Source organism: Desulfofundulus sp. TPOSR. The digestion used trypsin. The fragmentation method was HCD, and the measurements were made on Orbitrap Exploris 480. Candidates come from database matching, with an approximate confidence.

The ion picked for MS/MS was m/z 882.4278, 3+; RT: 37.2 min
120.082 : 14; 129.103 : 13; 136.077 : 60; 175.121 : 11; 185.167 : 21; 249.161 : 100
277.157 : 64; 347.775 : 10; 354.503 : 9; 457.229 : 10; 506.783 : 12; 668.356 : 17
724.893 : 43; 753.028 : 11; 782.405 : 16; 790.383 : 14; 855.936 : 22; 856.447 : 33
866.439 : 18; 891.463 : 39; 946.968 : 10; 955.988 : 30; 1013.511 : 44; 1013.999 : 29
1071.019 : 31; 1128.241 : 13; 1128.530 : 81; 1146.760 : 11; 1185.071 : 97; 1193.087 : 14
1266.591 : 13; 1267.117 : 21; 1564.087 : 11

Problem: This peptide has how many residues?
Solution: The peptide is 22 residues long.

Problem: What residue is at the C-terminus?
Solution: Arginine (R)

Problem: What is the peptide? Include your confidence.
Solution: IYLDDDEAFDIWHREVGVPAER (almost certain)

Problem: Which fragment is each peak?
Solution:
120.082  immonium F
136.077  immonium Y
175.121  y1
249.161  a2
277.157  b2
506.783  y9++
668.356  y11++
724.893  y12++
782.405  y13++
790.383  y20+++
855.936  y14++
856.447  y8
891.463  y15++
946.968  y16-H2O++
955.988  y16++
1013.511  y17++
1071.019  y18++
1128.530  y19++
1185.071  y20++
1266.591  y21++